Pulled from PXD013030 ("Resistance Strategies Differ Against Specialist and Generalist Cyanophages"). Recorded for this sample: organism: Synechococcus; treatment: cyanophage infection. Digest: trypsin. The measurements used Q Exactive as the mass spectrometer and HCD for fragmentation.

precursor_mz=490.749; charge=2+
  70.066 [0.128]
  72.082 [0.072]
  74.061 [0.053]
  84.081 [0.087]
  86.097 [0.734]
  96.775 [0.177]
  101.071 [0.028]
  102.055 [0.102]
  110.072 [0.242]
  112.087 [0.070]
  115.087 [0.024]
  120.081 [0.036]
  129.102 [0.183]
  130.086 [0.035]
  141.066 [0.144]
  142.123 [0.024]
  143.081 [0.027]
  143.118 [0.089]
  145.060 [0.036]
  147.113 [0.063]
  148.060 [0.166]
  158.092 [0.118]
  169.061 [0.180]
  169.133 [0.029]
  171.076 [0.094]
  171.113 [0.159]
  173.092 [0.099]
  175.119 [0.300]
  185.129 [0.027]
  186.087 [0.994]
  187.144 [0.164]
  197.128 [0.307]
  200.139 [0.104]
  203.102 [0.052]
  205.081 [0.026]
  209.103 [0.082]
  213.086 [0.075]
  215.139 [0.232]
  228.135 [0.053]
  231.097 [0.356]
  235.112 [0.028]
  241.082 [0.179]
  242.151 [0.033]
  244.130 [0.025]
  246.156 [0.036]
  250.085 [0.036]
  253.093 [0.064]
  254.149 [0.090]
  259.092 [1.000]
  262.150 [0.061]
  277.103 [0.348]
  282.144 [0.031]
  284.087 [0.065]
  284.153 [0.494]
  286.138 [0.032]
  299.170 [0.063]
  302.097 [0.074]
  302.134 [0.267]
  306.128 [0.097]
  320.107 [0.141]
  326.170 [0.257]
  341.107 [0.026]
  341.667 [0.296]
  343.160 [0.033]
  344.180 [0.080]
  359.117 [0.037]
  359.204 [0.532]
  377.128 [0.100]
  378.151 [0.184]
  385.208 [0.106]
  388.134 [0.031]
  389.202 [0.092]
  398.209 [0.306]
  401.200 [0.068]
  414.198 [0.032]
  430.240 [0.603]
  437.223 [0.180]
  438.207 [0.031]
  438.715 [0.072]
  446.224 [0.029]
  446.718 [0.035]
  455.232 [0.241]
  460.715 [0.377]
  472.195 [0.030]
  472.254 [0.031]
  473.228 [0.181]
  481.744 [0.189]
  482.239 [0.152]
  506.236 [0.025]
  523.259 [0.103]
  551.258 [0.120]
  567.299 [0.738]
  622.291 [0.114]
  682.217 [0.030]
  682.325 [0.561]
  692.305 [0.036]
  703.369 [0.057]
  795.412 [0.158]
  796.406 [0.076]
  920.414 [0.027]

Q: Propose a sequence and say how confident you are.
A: ANIDHAPSR - firm, 99%

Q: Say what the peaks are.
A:
* 70.066 = imm. P
* 86.097 = imm. L/I
* 110.072 = imm. H
* 112.087 = imm. R-NH3
* 158.092 = a2
* 169.061 = b2-NH3
* 175.119 = y1
* 186.087 = b2
* 200.139 = internal NI-CO
* 209.103 = internal HA
* 228.135 = internal NI
* 253.093 = internal DH
* 262.150 = y2
* 282.144 = b3-NH3
* 284.153 = y5++
* 299.170 = b3
* 341.667 = y6++
* 343.160 = internal NID
* 359.204 = y3
* 389.202 = y7-H2O++
* 398.209 = y7++
* 414.198 = b4
* 430.240 = y4
* 446.224 = y8-H2O++
* 446.718 = y8-NH3++
* 455.232 = y8++
* 481.744 = parent-H2O++
* 482.239 = parent-NH3++
* 523.259 = a5
* 551.258 = b5
* 567.299 = y5
* 622.291 = b6
* 682.325 = y6
* 795.412 = y7